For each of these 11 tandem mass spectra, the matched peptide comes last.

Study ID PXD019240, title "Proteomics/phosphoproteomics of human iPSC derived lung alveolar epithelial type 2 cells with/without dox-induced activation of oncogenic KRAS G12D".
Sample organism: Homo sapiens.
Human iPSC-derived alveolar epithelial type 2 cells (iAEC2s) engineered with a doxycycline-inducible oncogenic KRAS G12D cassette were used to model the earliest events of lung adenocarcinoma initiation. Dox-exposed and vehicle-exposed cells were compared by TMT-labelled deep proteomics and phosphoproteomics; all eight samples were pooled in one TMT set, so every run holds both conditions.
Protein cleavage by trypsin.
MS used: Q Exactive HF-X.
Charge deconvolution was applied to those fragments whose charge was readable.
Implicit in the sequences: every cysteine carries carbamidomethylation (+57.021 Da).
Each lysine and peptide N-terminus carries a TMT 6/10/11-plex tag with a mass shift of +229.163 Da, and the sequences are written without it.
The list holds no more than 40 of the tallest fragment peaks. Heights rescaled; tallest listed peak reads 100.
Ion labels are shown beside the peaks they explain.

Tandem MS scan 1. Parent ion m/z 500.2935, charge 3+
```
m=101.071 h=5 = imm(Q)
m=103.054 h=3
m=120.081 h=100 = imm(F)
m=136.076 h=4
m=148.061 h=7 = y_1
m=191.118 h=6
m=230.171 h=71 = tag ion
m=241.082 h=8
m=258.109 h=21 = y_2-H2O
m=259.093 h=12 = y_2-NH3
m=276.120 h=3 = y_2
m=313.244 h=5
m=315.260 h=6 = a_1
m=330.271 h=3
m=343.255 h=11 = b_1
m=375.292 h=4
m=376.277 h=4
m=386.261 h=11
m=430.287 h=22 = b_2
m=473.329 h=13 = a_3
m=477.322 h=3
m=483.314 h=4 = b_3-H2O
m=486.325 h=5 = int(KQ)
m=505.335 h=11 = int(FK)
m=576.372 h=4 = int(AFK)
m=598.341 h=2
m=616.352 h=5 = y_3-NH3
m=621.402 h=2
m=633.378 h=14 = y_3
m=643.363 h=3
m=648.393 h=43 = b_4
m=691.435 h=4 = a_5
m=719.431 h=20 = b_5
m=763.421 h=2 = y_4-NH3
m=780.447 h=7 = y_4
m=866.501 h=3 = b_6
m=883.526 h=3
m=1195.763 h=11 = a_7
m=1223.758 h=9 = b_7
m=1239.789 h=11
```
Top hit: LSAFAFKQE (very strong, 99%)
Precursor mass error: -0.7 ppm
Bond coverage: 7 of 8
From protein: WD repeat and HMG-box DNA-binding protein 1 (WDHD1, O75717)
Location: 1121-1129
Residues the ladder does not order: A3-F4

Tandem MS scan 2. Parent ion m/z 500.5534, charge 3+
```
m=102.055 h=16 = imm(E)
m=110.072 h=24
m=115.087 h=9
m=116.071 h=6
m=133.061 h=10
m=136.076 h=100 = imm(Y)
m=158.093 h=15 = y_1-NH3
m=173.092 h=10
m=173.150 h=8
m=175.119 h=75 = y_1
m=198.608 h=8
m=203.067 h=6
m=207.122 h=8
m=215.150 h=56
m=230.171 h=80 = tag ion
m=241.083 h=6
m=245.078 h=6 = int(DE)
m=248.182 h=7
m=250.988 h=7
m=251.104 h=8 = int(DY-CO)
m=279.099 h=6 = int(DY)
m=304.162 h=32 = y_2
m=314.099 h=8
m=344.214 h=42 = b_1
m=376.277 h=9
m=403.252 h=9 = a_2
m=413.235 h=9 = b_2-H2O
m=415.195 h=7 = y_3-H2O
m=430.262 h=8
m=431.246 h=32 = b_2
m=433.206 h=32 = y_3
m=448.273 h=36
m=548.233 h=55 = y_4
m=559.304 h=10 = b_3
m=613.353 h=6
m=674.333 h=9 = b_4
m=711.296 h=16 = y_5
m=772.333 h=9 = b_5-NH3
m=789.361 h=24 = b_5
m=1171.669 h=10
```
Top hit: NSQDDYDEER (very strong, 99%)
Precursor mass error: +0.6 ppm
Bond coverage: 9 of 9
From protein: Signal recognition particle subunit SRP72 (SRP72, O76094)
Location: 138-147
Residues the ladder does not order: none

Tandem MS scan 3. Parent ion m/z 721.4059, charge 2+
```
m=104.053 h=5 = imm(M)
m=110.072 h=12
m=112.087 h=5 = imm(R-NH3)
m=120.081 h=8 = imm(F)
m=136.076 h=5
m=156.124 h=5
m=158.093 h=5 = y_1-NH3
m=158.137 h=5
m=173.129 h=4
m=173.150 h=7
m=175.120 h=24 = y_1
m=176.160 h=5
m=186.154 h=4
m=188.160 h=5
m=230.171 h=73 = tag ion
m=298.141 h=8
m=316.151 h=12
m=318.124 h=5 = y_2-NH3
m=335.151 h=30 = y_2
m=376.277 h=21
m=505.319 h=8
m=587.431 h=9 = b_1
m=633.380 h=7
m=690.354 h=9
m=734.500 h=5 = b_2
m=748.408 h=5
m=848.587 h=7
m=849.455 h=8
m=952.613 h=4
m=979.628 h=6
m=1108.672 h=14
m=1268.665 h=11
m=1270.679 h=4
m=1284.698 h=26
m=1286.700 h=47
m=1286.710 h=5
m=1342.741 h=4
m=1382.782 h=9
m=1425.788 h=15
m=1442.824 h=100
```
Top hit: KFLMECR (very strong, 98%)
Precursor mass error: -1.0 ppm
Bond coverage: 4 of 6
From protein: Eukaryotic translation initiation factor 4E-binding protein 1 (EIF4EBP1, Q13541)
Location: 57-63
Residues the ladder does not order: L3-E5

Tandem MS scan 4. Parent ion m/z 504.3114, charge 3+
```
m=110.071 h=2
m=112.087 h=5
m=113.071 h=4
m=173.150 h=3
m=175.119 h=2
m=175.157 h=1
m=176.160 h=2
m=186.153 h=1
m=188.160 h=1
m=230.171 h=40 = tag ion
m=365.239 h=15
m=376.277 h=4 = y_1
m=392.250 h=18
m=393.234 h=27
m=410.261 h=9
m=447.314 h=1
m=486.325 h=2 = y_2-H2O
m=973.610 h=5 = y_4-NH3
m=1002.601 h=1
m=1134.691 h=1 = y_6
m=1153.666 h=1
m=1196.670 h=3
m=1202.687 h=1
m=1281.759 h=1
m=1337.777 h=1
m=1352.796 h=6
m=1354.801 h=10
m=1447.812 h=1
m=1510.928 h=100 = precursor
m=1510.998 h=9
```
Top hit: FGSKEQK (strong, 90%)
Precursor mass error: +0.0 ppm
Bond coverage: 2 of 6
Residues the ladder does not order: G2-Q6

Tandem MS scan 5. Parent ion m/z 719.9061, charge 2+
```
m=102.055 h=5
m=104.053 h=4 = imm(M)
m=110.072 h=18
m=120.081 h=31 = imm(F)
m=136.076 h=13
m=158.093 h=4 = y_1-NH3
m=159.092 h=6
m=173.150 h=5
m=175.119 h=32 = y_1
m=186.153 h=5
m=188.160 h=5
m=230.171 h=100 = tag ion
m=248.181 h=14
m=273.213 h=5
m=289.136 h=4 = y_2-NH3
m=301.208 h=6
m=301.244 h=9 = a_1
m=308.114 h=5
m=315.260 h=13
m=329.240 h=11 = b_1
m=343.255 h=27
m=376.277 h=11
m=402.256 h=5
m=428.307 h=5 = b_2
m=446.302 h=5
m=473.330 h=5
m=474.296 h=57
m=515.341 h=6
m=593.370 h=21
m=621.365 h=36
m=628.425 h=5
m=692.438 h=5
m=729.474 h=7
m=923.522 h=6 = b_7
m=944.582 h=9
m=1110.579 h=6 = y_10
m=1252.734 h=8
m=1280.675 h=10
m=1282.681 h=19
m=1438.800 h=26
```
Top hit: VVFSGFGPIMR (strong, 90%)
Precursor mass error: -2.0 ppm
Bond coverage: 4 of 10
From protein: Protein AF-17 (MLLT6, P55198)
Location: 398-408
Residues the ladder does not order: F3-G7, P8-M10

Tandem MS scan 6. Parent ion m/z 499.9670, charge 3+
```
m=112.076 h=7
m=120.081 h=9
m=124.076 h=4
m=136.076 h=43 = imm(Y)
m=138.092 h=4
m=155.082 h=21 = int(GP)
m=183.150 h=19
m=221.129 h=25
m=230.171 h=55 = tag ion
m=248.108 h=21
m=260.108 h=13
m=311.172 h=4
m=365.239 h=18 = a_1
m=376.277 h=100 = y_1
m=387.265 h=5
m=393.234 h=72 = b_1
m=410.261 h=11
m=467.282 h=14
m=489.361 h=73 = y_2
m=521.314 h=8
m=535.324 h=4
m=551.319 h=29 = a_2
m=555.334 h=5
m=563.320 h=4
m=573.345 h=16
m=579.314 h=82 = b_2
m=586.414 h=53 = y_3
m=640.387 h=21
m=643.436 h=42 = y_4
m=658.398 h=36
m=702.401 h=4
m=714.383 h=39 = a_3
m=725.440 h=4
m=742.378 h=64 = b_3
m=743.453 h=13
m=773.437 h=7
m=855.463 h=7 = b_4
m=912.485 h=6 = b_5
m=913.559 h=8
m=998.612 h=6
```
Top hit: YWYLGPLK (very strong, 99%)
Precursor mass error: -0.4 ppm
Bond coverage: 7 of 7
From protein: Acylglycerol kinase, mitochondrial (AGK, Q53H12)
Location: 224-231
Residues the ladder does not order: none

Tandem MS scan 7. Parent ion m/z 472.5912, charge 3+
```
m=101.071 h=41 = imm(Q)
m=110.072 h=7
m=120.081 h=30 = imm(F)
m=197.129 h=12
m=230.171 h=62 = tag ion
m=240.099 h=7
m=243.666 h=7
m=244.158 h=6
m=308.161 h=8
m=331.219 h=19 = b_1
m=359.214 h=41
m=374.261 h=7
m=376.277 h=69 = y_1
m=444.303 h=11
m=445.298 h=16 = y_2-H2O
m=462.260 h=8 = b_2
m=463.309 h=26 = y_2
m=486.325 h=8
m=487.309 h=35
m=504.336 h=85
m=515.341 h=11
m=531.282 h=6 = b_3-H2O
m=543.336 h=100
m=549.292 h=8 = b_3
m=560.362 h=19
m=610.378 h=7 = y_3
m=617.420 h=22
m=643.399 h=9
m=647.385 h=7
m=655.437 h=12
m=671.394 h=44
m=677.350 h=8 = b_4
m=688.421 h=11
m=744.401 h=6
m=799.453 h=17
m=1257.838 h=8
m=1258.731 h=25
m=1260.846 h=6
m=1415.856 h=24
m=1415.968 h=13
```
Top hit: TMSQEFSK (very strong, 99%)
Precursor mass error: -1.0 ppm
Bond coverage: 7 of 7
From protein: E3 ubiquitin-protein ligase BRE1A (RNF20, Q5VTR2)
Location: 245-252
Residues the ladder does not order: none

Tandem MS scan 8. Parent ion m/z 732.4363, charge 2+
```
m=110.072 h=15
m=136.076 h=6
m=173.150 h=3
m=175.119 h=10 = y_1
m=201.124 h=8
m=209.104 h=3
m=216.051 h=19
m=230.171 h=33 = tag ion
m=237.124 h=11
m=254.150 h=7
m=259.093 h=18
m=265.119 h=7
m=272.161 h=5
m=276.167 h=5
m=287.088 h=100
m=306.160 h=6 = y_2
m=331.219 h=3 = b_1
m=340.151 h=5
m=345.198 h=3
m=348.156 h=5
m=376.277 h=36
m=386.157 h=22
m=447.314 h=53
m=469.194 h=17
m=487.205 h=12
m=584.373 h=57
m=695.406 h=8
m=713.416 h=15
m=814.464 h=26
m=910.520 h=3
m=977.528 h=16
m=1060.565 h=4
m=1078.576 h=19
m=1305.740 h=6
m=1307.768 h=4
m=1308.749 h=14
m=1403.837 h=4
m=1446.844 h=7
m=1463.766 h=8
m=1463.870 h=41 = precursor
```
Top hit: TVLEKEMR (strong, 90%)
Precursor mass error: -0.2 ppm
Bond coverage: 3 of 7
From protein: GTP-binding protein 4 (GTPBP4, Q9BZE4)
Location: 518-525
Residues the ladder does not order: V2-E6

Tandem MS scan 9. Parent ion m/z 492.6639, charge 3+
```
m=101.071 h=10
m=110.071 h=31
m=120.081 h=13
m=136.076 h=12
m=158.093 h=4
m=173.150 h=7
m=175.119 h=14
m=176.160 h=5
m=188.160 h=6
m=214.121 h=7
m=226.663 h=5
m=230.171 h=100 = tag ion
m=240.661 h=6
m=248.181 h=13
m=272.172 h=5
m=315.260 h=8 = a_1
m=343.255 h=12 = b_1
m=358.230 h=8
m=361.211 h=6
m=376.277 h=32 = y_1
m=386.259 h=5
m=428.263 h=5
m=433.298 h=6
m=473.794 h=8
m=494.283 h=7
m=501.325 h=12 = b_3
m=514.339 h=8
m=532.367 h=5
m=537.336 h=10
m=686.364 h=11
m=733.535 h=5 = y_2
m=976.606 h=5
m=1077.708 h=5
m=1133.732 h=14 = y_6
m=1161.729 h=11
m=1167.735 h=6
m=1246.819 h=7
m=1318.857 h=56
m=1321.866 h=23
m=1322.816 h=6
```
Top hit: LSALEKK (strong, 95%)
Precursor mass error: +0.5 ppm
Bond coverage: 4 of 6
From protein: Kinesin-like protein KIF3A (KIF3A, Q9Y496)
Location: 472-478
Residues the ladder does not order: S2-A3, L4-E5

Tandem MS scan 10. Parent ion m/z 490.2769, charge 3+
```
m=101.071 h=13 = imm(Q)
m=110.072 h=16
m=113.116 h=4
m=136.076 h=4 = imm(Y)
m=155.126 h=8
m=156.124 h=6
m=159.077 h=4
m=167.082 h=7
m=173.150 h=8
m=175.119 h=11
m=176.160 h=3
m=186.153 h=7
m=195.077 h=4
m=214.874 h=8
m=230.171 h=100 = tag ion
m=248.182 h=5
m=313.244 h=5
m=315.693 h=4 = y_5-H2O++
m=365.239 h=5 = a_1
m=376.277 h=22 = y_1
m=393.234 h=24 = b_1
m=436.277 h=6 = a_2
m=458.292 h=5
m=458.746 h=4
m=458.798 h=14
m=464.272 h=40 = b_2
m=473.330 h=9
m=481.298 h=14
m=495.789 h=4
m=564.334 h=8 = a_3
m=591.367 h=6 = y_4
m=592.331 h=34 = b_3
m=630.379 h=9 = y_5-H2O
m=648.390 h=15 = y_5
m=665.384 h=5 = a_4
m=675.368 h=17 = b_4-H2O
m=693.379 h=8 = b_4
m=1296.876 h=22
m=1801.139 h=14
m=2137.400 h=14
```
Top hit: YAQTQGTGGK (very strong, 99%)
Precursor mass error: +0.1 ppm
Bond coverage: 7 of 9
From protein: Methionine synthase (MTR, Q99707)
Location: 649-658
Residues the ladder does not order: T7-G9

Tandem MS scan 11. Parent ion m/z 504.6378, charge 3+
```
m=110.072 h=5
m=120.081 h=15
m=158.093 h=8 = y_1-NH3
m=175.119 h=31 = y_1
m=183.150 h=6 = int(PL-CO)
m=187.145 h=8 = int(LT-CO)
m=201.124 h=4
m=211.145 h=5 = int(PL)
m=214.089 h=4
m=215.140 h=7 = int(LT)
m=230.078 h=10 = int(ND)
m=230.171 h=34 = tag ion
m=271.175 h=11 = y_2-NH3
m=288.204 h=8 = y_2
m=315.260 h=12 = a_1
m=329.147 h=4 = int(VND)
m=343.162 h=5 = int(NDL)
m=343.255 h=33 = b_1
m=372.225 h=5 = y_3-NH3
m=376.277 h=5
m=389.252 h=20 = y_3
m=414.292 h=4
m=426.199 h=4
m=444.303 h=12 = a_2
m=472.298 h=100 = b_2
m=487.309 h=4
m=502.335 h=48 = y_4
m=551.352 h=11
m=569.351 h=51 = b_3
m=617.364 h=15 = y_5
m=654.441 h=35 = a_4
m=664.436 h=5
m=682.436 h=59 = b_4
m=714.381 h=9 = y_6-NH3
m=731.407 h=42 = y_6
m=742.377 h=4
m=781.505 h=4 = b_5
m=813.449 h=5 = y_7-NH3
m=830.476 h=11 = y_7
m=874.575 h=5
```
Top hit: LEPLVNDLTLR (very strong, 99%)
Precursor mass error: -0.4 ppm
Bond coverage: 10 of 10
From protein: Inhibitor of nuclear factor kappa-B kinase-interacting protein (IKBIP, Q70UQ0)
Location: 294-304
Residues the ladder does not order: none